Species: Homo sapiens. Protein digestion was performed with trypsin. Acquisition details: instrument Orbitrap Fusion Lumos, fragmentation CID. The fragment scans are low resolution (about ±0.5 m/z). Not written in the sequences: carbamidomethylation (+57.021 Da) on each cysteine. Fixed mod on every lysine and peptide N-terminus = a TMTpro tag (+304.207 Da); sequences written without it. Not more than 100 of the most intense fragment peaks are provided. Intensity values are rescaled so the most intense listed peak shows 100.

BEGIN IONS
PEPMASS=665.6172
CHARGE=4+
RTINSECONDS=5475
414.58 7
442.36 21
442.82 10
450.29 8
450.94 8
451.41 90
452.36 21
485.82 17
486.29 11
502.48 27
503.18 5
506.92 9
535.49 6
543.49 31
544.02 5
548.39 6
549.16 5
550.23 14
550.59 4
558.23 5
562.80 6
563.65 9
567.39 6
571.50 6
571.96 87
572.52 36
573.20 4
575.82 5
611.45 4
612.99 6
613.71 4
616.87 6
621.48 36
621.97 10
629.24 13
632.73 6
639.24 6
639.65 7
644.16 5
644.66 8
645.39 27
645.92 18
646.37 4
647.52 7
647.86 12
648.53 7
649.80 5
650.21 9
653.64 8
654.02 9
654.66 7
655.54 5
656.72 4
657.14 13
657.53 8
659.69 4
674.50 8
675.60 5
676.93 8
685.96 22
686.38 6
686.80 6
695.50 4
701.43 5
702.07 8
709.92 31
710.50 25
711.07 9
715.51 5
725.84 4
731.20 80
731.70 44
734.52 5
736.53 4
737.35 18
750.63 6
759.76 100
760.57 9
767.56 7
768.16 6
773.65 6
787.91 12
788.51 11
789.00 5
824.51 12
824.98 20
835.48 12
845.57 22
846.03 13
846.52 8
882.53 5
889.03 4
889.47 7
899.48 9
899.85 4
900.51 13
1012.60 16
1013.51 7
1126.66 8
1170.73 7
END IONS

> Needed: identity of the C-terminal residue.
K, lysine.

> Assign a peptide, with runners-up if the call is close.
DQFGFINYEVGDSKK
Estimated confidence: secure, 99%

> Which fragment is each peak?
  442.36 y2^2
  451.41 y1
  452.36 y1 13C
  485.82 y3^2
  543.49 y4^2
  548.39 b2
  550.23 y9^3
  571.96 y5^2
  621.48 y6^2
  645.39 b8^2
  685.96 y7^2
  695.50 b3
  709.92 b9^2
  759.76 b10^2
  787.91 b11^2
  824.51 y9^2
  845.57 b12^2
  899.48 b5
  1012.60 b6
  1013.51 b6 13C
  1126.66 b7

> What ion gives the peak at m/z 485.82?
That's y3^2 at m/z 485.82, in other words the last 3 residues (SKK), charge 2+.

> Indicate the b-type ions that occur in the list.
b2, b3, b5, b6, b7, b8, b9, b10, b11 and b12.

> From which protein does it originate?
Cold shock domain-containing protein E1 (CSDE1, O75534), residues 683 to 697.